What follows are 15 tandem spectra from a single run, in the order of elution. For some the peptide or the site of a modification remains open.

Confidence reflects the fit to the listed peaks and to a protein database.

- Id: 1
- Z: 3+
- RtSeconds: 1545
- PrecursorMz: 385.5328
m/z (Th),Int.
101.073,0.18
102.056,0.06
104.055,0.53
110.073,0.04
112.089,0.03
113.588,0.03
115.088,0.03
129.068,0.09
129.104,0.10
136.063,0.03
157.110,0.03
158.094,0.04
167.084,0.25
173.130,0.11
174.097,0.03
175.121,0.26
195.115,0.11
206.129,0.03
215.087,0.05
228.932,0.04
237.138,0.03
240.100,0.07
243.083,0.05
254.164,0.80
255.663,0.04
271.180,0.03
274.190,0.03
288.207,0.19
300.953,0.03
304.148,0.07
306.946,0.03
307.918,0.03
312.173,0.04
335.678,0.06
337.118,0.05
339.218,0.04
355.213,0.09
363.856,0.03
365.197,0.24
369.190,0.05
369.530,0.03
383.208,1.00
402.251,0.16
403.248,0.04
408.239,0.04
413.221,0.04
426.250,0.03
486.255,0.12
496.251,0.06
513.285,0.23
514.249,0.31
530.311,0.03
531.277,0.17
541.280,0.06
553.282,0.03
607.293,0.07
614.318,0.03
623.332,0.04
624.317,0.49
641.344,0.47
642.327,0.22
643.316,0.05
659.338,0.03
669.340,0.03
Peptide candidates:
* RPEMQ[Ammonia-loss]QNLR (very weak, 35%)
* RPEMQQ[Ammonia-loss]NLR (very weak, 35%)
* something unlisted (very weak, 30%)
The fragments leave the site open.
What each peak is for the leading candidate:
101.073,Q immonium
102.056,E immonium
104.055,M immonium
112.089,R-NH3 immonium
157.110,y1-H2O
158.094,y1-NH3
175.121,y1
215.087,internal MQ[Ammonia-loss]-CO
237.138,b2-NH3
240.100,internal Q[Ammonia-loss]Q
243.083,internal MQ[Ammonia-loss]
254.164,b2
271.180,y2-NH3
288.207,y2
355.213,a3
365.197,b3-H2O
383.208,b3
402.251,y3
486.255,a4
513.285,y4-NH3
514.249,b4
530.311,y4
624.317,y5-NH3
641.344,y5

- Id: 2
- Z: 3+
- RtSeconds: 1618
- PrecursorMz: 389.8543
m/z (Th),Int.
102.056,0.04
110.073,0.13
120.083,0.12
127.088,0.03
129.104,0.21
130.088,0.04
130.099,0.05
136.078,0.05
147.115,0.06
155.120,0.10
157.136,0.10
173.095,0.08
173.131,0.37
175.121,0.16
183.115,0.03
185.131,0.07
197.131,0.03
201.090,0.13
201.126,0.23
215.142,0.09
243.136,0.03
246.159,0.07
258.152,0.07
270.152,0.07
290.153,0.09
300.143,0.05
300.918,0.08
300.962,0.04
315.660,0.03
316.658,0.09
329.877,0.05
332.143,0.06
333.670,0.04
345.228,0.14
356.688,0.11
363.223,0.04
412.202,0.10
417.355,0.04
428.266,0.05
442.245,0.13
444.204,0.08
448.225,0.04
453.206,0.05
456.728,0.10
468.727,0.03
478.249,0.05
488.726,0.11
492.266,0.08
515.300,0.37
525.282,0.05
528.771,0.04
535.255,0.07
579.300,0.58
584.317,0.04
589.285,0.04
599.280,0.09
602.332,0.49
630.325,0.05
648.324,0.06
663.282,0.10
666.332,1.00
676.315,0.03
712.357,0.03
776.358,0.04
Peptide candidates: unassigned

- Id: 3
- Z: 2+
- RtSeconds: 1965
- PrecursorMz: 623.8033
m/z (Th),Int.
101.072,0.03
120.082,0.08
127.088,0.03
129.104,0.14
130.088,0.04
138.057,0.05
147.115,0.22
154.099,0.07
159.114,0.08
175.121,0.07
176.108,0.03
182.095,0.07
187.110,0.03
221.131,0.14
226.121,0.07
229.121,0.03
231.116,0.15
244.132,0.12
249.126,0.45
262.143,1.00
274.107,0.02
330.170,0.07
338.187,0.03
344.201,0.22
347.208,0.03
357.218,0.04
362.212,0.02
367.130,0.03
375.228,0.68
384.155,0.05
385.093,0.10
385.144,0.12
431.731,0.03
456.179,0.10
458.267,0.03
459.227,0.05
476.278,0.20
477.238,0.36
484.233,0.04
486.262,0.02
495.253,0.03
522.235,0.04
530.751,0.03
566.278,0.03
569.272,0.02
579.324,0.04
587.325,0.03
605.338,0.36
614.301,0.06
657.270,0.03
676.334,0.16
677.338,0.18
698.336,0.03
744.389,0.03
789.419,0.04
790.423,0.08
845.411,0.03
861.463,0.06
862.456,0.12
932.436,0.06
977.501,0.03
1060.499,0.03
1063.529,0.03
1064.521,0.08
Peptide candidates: no reliable match

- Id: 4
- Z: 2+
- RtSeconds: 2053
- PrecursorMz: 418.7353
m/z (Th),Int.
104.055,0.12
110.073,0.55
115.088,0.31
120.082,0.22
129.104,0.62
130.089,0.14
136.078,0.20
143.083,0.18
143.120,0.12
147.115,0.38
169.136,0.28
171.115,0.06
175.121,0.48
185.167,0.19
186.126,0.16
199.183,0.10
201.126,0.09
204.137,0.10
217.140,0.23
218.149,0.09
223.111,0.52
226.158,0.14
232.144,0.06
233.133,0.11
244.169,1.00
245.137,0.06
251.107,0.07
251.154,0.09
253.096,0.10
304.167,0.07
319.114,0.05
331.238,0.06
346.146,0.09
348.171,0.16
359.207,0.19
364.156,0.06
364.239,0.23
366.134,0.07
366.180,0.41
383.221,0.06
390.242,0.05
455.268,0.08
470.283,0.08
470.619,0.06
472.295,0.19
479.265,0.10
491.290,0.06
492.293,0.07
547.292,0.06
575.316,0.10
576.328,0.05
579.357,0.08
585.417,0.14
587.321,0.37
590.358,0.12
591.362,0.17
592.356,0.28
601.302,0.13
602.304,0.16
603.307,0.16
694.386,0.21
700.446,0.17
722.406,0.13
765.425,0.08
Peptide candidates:
* AADTFIAK (strong, 90%)
PTMs: none
Mass error: +14.4 ppm
Matched intensity: 22%
Stretches of unproven order: T4-F5, I6-A7
What each peak is:
115.088,a2
120.082,F immonium
129.104,y1-H2O
130.089,y1-NH3
143.083,b2
147.115,y1
201.126,y2-NH3
331.238,y3
579.357,y5
601.302,b6-H2O
694.386,y6
765.425,y7

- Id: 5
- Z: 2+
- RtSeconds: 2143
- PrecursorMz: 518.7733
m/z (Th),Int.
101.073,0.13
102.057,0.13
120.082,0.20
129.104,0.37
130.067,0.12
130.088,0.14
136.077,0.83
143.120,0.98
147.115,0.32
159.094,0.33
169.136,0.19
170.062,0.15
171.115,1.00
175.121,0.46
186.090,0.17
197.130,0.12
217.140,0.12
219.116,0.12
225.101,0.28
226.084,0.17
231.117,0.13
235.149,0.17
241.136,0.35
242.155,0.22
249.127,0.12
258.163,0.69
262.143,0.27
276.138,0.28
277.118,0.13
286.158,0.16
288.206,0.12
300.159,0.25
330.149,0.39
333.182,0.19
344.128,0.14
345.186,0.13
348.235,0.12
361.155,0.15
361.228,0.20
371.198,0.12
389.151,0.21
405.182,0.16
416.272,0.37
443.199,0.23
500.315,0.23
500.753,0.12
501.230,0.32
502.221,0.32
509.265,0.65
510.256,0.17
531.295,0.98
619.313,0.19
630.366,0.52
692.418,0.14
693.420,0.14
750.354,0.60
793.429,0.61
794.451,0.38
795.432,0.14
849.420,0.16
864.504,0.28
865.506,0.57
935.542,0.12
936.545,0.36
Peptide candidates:
* QNYVDQIR at M+1 (very strong, 99%)
PTMs: none
Matched intensity: 26%
From protein: AAA family ATPase (KIJ12_02495, A0A9Q3SUN3)
Stretches of unproven order: Q1-N2, D5-Q6
What each peak is:
101.073,a1
136.077,Y immonium
175.121,y1
225.101,b2-H2O
226.084,b2-NH3
288.206,y2
389.151,b3-NH3
509.265,p-H2O²⁺
531.295,y4
630.366,y5
793.429,y6

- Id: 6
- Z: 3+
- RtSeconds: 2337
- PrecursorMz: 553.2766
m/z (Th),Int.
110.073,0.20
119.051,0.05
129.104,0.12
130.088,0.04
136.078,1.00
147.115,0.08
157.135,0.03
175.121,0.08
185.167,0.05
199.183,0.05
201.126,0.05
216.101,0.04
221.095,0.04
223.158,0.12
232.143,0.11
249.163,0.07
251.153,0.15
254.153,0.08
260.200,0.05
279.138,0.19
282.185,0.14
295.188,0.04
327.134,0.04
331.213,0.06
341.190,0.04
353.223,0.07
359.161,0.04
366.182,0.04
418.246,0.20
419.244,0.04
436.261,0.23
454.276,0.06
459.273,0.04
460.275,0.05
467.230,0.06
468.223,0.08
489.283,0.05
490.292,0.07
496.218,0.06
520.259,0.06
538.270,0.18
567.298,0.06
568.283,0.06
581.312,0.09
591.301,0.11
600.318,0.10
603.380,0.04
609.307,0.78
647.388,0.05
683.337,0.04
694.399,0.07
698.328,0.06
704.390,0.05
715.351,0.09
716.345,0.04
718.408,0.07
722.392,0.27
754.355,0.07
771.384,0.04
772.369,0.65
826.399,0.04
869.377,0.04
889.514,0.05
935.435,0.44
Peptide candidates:
* AKED[Dehydrated]AAADDADLTELK (very weak, 20%)
* AKE[Dehydrated]DAAADDADLTELK (very weak, 10%)
* something unlisted (moderate, 70%)
The fragments leave the site open.
What each peak is for the leading candidate:
129.104,y1-H2O
130.088,y1-NH3
147.115,y1
260.200,y2
490.292,y4
568.283,b6
603.380,y5
718.408,y6
754.355,b8
869.377,b9

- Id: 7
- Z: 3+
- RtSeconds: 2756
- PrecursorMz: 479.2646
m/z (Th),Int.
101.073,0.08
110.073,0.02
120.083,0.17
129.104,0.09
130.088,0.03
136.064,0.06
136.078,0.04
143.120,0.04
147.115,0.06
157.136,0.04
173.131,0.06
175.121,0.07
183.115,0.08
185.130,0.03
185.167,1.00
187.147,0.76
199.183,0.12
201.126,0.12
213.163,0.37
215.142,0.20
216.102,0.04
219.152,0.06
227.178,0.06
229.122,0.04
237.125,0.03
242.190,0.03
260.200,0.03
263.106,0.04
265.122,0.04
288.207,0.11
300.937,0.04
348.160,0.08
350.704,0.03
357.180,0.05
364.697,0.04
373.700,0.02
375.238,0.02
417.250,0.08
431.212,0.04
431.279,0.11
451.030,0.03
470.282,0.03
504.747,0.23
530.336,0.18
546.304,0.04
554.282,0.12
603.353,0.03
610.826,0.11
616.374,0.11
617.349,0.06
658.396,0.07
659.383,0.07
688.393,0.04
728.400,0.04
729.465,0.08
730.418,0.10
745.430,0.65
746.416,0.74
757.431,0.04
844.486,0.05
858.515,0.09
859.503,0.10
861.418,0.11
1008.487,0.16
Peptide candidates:
* TLLVFDEADQRK at M+1 (very strong, 99%)
PTMs: none
Matched intensity: 32%
Stretches of unproven order: T1-L2, Q10-R11
What each peak is:
101.073,Q immonium
120.083,F immonium
129.104,y1-H2O
130.088,y1-NH3
147.115,y1
187.147,a2
215.142,b2
364.697,y6-H2O²⁺
373.700,y6²⁺
431.212,y7²⁺
431.279,y3
504.747,y8²⁺
546.304,y4
554.282,y9²⁺
610.826,y10²⁺
617.349,y5
861.418,y7
1008.487,y8

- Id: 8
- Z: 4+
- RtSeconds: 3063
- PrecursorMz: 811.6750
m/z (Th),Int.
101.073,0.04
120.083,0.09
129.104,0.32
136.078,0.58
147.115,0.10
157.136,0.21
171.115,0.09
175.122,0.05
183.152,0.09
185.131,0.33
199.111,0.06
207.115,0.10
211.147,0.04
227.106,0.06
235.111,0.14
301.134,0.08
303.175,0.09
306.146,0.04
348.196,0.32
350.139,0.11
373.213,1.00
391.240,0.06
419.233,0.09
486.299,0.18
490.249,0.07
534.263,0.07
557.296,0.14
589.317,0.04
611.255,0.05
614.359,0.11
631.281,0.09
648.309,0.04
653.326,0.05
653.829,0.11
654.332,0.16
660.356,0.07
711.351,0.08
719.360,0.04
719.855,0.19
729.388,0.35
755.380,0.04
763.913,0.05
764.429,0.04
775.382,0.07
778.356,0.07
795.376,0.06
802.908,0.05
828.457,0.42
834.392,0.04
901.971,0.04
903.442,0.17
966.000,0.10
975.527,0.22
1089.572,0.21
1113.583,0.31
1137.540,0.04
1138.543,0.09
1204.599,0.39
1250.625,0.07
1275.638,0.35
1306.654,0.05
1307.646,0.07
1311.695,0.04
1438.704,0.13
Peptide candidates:
* AIKPELQDKFNNQFEQPTPIQDAVWER at M+2 (strong, 90%)
PTMs: none
Matched intensity: 20%
Stretches of unproven order: A1-I2, K3-Q13, F14-E15, P17-T18, P19-I20, W25-E26
What each peak is:
101.073,Q immonium
120.083,F immonium
157.136,a2
175.122,y1
185.131,b2
490.249,y3
557.296,y9²⁺
589.317,y4
660.356,y5
763.913,b13²⁺
775.382,y6
901.971,b15²⁺
903.442,y7
966.000,b16²⁺
1113.583,y9
1311.695,y11

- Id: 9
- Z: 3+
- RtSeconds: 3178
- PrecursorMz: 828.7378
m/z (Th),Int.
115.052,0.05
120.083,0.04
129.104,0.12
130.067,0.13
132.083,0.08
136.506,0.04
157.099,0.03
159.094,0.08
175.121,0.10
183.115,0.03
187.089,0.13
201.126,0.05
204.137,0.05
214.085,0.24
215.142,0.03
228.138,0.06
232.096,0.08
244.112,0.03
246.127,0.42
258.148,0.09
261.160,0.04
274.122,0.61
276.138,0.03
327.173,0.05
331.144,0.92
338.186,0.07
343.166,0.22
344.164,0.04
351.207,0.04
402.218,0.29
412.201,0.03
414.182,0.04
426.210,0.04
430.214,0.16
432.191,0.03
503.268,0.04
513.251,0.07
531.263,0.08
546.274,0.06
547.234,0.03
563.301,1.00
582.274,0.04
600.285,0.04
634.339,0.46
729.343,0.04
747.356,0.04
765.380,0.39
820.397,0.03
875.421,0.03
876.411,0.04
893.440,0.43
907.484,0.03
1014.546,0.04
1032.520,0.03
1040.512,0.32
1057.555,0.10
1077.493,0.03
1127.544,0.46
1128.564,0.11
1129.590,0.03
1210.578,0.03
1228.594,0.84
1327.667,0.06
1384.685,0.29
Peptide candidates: unknown

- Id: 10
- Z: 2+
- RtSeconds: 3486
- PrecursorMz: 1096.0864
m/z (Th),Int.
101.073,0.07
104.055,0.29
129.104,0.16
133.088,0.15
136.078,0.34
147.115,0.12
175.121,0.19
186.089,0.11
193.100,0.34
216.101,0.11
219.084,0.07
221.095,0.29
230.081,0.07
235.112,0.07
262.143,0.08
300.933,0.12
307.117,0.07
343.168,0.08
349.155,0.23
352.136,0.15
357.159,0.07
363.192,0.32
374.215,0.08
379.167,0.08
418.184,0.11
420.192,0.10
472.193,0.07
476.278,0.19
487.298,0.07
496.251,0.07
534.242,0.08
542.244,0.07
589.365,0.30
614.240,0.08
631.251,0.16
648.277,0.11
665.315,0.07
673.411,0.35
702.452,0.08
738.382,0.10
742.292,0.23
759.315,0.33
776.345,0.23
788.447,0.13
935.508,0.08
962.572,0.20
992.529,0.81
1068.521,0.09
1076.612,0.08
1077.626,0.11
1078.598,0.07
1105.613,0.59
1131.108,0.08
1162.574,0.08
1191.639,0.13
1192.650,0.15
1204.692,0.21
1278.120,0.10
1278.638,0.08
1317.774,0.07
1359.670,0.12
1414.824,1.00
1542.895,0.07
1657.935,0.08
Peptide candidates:
* YANANNQPLVIGFDGTNLIR at M+1 (very strong, 99%)
PTMs: none
Matched intensity: 52%
From protein: Sucrose operon repressor ScrR, LacI family (C122C_0057, A0ABP2B8C2)
Stretches of unproven order: Y1-A2, G15-I19
What each peak is:
101.073,Q immonium
136.078,Y immonium
175.121,y1
186.089,internal AN
216.101,internal TN
235.112,b2
349.155,b3
357.159,internal NNQ
420.192,b4
534.242,b5
631.251,b6-NH3
648.277,b6
673.411,y6
759.315,b7-NH3
776.345,b7
788.447,y7
935.508,y8
992.529,y9
1068.521,b10-NH3
1105.613,y10
1204.692,y11
1317.774,y12
1414.824,y13
1542.895,y14

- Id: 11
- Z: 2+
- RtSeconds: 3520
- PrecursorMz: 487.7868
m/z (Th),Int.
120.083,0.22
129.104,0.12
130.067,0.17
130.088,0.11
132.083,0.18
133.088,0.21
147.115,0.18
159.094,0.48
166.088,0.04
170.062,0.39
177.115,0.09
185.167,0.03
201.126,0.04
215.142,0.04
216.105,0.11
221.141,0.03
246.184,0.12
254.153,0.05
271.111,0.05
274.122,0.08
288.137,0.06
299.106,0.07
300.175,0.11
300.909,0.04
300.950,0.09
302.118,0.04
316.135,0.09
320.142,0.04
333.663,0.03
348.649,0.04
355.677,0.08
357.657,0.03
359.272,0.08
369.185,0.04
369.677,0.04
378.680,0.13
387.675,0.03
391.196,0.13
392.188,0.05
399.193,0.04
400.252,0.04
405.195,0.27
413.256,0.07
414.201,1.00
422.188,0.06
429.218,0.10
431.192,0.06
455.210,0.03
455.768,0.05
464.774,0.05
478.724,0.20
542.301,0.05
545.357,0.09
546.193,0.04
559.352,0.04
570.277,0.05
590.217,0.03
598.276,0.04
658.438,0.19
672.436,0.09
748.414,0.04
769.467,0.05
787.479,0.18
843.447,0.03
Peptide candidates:
* WEIWLVK at M+1 (very strong, 99%)
PTMs: none
Matched intensity: 28%
Stretches of unproven order: none
What each peak is:
129.104,y1-H2O
130.088,y1-NH3
147.115,y1
159.094,W immonium
246.184,y2
288.137,a2
316.135,b2
359.272,y3
429.218,b3
542.301,internal EIWL
545.357,y4
658.438,y5
769.467,y6-H2O
787.479,y6

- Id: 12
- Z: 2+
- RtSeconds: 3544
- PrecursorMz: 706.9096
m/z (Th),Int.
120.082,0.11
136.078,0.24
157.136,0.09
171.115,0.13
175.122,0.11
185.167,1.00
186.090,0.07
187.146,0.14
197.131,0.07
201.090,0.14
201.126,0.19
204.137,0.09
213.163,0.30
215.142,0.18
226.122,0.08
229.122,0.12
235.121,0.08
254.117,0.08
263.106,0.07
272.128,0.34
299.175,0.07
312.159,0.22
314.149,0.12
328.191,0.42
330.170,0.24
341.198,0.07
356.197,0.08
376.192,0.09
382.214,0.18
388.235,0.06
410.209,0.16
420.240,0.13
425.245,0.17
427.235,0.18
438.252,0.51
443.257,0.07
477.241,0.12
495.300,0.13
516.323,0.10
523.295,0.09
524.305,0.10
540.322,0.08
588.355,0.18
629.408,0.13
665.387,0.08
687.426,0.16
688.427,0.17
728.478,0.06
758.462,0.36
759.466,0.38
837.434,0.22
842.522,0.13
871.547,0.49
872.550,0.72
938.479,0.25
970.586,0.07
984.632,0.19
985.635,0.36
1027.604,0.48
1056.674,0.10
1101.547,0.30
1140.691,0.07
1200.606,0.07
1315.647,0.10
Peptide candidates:
* EAAIGQNVIDLLR at M+1 (strong, 90%)
PTMs: none
Matched intensity: 14%
From protein: histidine kinase (walK, A0A9Q3XUI6)
Stretches of unproven order: E1-A2, D10-L12
What each peak is:
175.122,y1
201.090,b2
254.117,b3-H2O
272.128,b3
516.323,y4
629.408,y5
728.478,y6
842.522,y7
970.586,y8
1027.604,y9
1140.691,y10

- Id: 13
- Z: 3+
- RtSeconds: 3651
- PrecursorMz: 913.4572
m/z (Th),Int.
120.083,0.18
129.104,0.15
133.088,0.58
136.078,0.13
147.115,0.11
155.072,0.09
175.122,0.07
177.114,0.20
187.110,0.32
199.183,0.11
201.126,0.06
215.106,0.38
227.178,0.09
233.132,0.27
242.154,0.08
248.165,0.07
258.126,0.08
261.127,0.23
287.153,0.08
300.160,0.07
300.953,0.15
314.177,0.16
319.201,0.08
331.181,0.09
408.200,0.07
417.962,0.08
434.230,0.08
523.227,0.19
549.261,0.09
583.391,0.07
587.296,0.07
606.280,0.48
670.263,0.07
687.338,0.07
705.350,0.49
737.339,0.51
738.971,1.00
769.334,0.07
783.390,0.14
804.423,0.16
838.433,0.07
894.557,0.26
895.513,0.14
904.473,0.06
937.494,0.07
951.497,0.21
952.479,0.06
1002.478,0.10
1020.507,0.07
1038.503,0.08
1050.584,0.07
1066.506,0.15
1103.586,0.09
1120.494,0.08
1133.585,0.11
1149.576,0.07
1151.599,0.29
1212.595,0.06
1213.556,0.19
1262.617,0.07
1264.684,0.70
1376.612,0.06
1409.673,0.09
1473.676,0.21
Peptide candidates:
* DVVFANHPGTLLPYFDM[Oxidation]VVGDDATK at M+1 (very strong, 99%)
PTMs: oxidation on M17
Matched intensity: 60%
Stretches of unproven order: D1-V2, F4-H7, P8-L11, F15-M17
What each peak is:
120.083,F immonium
129.104,y1-H2O
136.078,Y immonium
147.115,y1
187.110,a2
199.183,internal LL-CO
215.106,b2
227.178,internal LL
233.132,internal PY-CO
248.165,y2
261.127,internal PY
314.177,b3
319.201,y3
408.200,internal PYF
434.230,y4
523.227,internal PYFD
549.261,y5
606.280,y6
670.263,internal PYFDM[Oxidation]
687.338,y7-H2O
705.350,y7
737.339,y13²⁺
769.334,internal PYFDM[Oxidation]V
783.390,b7
804.423,y8
1020.507,b10-H2O
1133.585,b11-H2O
1151.599,b11
1212.595,y22²⁺
1213.556,y11
1264.684,b12
1376.612,y12
1409.673,y13-CH4SO
1473.676,y13

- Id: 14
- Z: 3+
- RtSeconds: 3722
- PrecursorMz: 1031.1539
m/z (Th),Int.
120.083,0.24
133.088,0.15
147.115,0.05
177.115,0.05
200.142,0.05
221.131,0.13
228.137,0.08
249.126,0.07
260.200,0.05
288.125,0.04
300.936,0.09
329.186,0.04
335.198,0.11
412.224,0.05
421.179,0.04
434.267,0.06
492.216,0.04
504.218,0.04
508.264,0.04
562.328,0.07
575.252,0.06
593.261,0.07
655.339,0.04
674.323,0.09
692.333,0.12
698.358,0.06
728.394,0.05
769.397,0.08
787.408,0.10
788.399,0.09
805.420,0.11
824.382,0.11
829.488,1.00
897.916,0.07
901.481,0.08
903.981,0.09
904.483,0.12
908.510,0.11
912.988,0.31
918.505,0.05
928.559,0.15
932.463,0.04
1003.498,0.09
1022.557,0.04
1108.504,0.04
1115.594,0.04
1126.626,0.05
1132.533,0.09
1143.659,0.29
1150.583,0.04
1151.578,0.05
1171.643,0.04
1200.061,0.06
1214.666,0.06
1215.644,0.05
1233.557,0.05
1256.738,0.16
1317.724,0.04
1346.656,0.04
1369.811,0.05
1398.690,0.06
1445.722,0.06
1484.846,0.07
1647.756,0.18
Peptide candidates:
* TGFSEAVLASDAFFPMDDSVAYAADHDIK at M+1 (strong, 90%)
PTMs: none
Matched intensity: 27%
From protein: Bifunctional purine biosynthesis protein PurH (purH, A0ABM9UYG5)
Stretches of unproven order: T1-A6, A9-F13, P15-V20, A24-D27
What each peak is:
120.083,F immonium
147.115,y1
260.200,y2
288.125,internal SEA
421.179,internal GFSE
504.218,b5-H2O
575.252,b6-H2O
593.261,b6
674.323,b7-H2O
692.333,b7
698.358,y6
769.397,y7
787.408,b8-H2O
805.420,b8
824.382,y15²⁺
897.916,y16²⁺
932.463,y8
1003.498,y9
1200.061,y22²⁺
1647.756,y15

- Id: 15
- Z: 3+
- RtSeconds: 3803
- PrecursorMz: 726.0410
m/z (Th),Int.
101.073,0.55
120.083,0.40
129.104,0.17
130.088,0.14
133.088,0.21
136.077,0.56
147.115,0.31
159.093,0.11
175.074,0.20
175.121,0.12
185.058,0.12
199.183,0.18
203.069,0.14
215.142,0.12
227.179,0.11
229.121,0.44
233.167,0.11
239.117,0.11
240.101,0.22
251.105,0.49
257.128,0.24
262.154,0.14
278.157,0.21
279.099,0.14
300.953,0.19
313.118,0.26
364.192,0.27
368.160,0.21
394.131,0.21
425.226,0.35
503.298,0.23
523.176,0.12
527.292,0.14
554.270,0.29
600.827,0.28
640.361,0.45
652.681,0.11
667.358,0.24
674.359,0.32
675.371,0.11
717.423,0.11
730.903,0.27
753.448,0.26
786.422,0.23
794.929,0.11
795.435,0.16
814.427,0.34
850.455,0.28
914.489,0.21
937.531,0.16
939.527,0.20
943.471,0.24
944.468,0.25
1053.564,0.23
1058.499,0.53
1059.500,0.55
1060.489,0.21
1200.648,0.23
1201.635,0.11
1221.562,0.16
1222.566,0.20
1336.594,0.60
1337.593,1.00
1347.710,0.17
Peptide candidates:
* DSQQQQLFFNWLHQLSR at M+1 (very strong, 98%)
PTMs: none
Matched intensity: 36%
Stretches of unproven order: D1-S2, Q14-L15
What each peak is:
101.073,Q immonium
120.083,F immonium
159.093,W immonium
175.074,a2
175.121,y1
185.058,b2-H2O
203.069,b2
262.154,y2
313.118,b3-H2O
503.298,y4
527.292,y8²⁺
600.827,y9²⁺
640.361,y5
674.359,y10²⁺
730.903,y11²⁺
753.448,y6
786.422,y12-NH3²⁺
794.929,y12²⁺
795.435,y12²⁺ 13C
850.455,y13-NH3²⁺
914.489,y14-NH3²⁺
939.527,y7
1053.564,y8
1200.648,y9
1347.710,y10

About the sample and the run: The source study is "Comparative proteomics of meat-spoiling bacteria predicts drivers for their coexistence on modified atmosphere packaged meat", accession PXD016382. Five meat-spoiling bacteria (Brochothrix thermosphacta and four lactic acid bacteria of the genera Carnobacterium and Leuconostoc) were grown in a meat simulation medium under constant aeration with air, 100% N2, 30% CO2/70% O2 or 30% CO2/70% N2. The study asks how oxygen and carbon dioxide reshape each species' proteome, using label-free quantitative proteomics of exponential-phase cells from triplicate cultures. Experimental condition: material: bacterial cells; medium: meat simulation medium; time: exponential growth phase. The digesting enzyme was trypsin. Instrument: Q Exactive HF-X (fragmentation by HCD).